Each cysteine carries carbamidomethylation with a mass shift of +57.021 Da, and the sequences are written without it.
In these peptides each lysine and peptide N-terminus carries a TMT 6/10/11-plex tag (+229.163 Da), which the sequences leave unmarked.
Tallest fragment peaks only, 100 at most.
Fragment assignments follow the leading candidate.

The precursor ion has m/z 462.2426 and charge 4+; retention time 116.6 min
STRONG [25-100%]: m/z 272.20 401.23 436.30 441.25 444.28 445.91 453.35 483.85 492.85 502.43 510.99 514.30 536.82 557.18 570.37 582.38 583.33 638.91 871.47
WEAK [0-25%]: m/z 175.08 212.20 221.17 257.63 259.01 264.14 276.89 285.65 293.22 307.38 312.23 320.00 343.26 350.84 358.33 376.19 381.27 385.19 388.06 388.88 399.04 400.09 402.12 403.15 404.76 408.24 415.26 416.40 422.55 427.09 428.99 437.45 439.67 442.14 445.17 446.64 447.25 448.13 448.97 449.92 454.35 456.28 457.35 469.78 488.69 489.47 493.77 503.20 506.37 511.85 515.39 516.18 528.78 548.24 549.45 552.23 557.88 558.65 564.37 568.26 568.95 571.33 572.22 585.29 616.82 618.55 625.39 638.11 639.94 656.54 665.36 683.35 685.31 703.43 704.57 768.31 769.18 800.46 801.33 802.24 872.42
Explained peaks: 175.08 = y1, 312.23 = y2, 441.25 = y3, 570.37 = y4, 285.65 = y4++, 683.35 = y5, 616.82 = y9++, 343.26 = b1, 428.99 = b5++, 502.43 = b6++, 582.38 = b7++, 638.91 = b8++, 703.43 = b9++, 665.36 = y5-H2O or y10-H2O++, 442.14 = y3 M+1, 571.33 = y4 M+1
Sequence: IRDLEFCLEEHR
Probability correct: 99%
Modified residues: only the fixed ones | Matched intensity: 25% | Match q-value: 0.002 | Source protein: Liprin-beta-1 (PPFIBP1, Q86W92) | Position in protein: 134-145

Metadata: The biological source of the sample is Homo sapiens. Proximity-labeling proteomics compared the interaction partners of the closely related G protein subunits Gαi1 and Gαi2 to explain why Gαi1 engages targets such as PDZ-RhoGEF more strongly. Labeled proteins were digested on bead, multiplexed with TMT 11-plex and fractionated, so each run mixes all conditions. The proteins underwent trypsin digestion. The spectra come from Orbitrap Fusion, and fragmentation was by CID. Fragment masses are of low resolution, good to about 0.5 m/z.